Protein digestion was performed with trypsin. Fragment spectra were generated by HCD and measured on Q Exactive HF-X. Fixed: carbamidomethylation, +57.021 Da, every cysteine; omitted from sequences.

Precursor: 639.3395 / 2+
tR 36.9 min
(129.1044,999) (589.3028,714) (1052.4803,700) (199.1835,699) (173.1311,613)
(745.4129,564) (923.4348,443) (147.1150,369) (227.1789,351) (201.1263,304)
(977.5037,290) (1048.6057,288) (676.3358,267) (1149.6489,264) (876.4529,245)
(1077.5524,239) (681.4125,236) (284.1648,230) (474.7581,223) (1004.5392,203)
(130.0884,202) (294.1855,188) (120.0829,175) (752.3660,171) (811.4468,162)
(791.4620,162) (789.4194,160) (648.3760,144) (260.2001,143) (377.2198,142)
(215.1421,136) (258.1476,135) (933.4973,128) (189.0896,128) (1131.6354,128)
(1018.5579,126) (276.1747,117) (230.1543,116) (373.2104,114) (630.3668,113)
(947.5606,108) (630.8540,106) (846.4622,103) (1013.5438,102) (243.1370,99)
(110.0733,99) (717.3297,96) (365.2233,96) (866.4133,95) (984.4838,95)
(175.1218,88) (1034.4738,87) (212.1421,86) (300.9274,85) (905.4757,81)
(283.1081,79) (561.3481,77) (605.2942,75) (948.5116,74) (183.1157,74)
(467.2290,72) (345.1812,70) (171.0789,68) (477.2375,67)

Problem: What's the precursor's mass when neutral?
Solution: Evaluating 2 × (m/z − 1.00728) gives 1276.664 Da.

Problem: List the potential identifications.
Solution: SLGSSTPINM[Oxidation]VR
Probability correct: 0.99

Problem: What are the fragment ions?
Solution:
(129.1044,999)[?] (589.3028,714)[?] (1052.4803,700)[?] (199.1835,699)[?] (173.1311,613)[a2]
(745.4129,564)[y6] (923.4348,443)[?] (147.1150,369)[?] (227.1789,351)[?] (201.1263,304)[b2]
(977.5037,290)[?] (1048.6057,288)[?] (676.3358,267)[?] (1149.6489,264)[?] (876.4529,245)[?]
(1077.5524,239)[y10] (681.4125,236)[y6-CH4SO] (284.1648,230)[?] (474.7581,223)[?] (1004.5392,203)[?]
(130.0884,202)[?] (294.1855,188)[?] (120.0829,175)[?] (752.3660,171)[?] (811.4468,162)[?]
(791.4620,162)[?] (789.4194,160)[?] (648.3760,144)[?] (260.2001,143)[?] (377.2198,142)[?]
(215.1421,136)[?] (258.1476,135)[b3] (933.4973,128)[y8] (189.0896,128)[?] (1131.6354,128)[?]
(1018.5579,126)[?] (276.1747,117)[?] (230.1543,116)[a3] (373.2104,114)[y6++] (630.3668,113)[?]
(947.5606,108)[?] (630.8540,106)[?] (846.4622,103)[y7] (1013.5438,102)[?] (243.1370,99)[?]
(110.0733,99)[?] (717.3297,96)[?] (365.2233,96)[?] (866.4133,95)[?] (984.4838,95)[?]
(175.1218,88)[y1] (1034.4738,87)[?] (212.1421,86)[?] (300.9274,85)[?] (905.4757,81)[?]
(283.1081,79)[?] (561.3481,77)[?] (605.2942,75)[?] (948.5116,74)[?] (183.1157,74)[b2-H2O]
(467.2290,72)[?] (345.1812,70)[b4] (171.0789,68)[?] (477.2375,67)[?]
Further peaks fit a co-eluting peptide: LLEGNYPDTTR (2+, m/z 639.83): 227.1789: b2 | 377.2198: y3 | 589.3028: y5 | 752.3660: y6 | 866.4133: y7 | 923.4348: y8 | 1052.4803: y9